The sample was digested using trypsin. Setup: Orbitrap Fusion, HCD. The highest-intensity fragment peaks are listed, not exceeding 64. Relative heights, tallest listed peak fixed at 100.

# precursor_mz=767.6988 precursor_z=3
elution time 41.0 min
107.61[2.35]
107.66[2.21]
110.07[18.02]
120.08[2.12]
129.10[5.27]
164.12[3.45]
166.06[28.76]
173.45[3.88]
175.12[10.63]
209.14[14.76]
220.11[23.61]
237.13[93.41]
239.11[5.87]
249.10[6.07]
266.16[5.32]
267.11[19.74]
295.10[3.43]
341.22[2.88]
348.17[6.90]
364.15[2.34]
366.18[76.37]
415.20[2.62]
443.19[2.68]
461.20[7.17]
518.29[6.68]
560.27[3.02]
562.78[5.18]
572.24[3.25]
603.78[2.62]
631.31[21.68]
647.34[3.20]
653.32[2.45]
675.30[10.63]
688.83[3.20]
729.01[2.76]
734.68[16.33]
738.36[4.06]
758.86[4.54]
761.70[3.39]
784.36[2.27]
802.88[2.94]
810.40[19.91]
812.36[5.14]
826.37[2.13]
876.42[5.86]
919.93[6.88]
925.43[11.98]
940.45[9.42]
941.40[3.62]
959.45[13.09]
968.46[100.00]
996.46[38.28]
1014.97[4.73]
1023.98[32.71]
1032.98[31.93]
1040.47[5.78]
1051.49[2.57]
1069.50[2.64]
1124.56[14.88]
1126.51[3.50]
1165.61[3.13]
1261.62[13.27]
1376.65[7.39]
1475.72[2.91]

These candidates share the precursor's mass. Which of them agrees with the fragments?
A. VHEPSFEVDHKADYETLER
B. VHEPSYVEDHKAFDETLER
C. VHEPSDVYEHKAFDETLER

A (VHEPSFEVDHKADYETLER). Matched fragment ions of the b and y series: 21 for A, 9 for B and 9 for C.

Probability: 99%
Annotated peaks: 175.12 is y1, 518.29 is y4, 647.34 is y5, 810.40 is y6, 996.46 is y8, 1124.56 is y9, 562.78 is y9²⁺, 1261.62 is y10, 631.31 is y10²⁺, 1475.72 is y12, 738.36 is y12²⁺, 802.88 is y13²⁺, 876.42 is y14²⁺, 919.93 is y15²⁺, 968.46 is y16²⁺, 1032.98 is y17²⁺, 734.68 is y18³⁺, 237.13 is b2, 366.18 is b3, 826.37 is b7, 1040.47 is b9, 653.32 is b11²⁺, 959.45 is y16-H2O²⁺, 1023.98 is y17-H2O²⁺, 348.17 is b3-H2O, 209.14 is a2, 761.70 is prec-H2O³⁺, 239.11 is internal HE-CO, 249.10 is internal HE-H2O, 266.16 is internal HK, 267.11 is internal HE, 364.15 is internal SFE, 461.20 is internal EPSF, 560.27 is internal PSFEV, 675.30 is internal PSFEVD, 110.07 is imm H, 120.08 is imm F